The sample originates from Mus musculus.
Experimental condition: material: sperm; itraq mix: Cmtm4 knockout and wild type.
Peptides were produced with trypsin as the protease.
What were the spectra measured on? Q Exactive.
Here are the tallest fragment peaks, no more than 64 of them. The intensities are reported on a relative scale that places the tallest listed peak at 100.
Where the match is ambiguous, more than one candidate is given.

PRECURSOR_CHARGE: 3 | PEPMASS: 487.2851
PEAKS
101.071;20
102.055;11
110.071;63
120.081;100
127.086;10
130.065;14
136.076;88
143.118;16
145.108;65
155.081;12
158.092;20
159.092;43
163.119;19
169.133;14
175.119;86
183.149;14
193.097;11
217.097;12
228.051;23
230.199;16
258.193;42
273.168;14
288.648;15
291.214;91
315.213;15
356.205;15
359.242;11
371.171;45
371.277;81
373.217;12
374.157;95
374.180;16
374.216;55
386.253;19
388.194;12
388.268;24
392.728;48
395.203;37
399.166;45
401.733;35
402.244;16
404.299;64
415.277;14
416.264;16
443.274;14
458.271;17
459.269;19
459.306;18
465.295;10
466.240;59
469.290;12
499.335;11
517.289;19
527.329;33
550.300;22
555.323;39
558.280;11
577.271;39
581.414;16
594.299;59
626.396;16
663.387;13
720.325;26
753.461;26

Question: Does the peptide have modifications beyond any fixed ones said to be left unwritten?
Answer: The answer is yes: an iTRAQ 4-plex tag on the N-terminus.

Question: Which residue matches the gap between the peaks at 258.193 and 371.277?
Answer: The gap is 113.084, which matches leucine or isoleucine (L/I), residue mass 113.084.

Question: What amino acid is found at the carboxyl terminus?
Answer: R (arginine).

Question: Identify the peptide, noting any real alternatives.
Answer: {"[iTRAQ4plex]-ILPLDGLQAGYR": "near certain"}

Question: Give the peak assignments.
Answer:
136.076	immonium Y
175.119	y1
371.277	b2
145.108	tag ion
466.240	y4
594.299	y5
258.193	b1
577.271	y5-NH3
395.203	y3
753.461	b6
101.071	immonium Q
158.092	y1-NH3
581.414	b4
230.199	a1

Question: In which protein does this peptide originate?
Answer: 1-phosphatidylinositol 4,5-bisphosphate phosphodiesterase (Plcb4, Q91UZ1), residues 786 to 797.

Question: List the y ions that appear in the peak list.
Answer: y1, y3, y4 and y5.

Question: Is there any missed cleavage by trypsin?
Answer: No site was missed.

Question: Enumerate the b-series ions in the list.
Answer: b1, b2, b4 and b6.